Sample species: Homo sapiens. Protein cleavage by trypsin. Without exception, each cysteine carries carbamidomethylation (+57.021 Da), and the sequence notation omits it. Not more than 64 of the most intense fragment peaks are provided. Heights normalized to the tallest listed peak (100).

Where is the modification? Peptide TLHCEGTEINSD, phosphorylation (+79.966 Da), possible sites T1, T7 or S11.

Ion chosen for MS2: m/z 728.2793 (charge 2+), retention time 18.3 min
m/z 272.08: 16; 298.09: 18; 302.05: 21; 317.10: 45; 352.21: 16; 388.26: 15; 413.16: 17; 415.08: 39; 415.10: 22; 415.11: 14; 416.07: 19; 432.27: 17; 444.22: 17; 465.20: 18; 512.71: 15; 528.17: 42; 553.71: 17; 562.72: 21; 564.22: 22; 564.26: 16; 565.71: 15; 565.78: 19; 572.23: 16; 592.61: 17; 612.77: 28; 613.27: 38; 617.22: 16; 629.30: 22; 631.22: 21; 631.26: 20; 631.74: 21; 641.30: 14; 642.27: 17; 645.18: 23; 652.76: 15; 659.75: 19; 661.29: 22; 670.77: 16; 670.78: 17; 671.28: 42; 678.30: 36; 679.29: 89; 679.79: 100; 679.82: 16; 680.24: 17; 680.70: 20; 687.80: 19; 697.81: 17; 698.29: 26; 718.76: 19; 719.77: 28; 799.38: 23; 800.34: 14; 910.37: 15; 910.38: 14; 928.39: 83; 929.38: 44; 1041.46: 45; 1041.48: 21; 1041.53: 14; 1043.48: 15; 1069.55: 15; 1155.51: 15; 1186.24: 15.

TLHCEGTEINS[Phospho]D, with S11 as the site. The ions y4 at 528.17, b8 at 928.39 and b9 at 1041.46 fit S11 and not T7. S11, not T1, is consistent with y4 at 528.17, b8 at 928.39 and b9 at 1041.46.

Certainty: confident, 99%
Matched peaks: [(317.10, "y3-H3PO4"), (415.08, "y3"), (528.17, "y4"), (572.23, "y10-H3PO4++"), (612.77, "b11-H3PO4++"), (613.27, "b11-H3PO4++ 13C"), (679.29, "parent-H3PO4++"), (679.79, "parent-H3PO4++ 13C"), (698.29, "b6"), (719.77, "parent-NH3++"), (910.37, "b8-H2O"), (928.39, "b8"), (1041.46, "b9"), (1155.51, "b10")]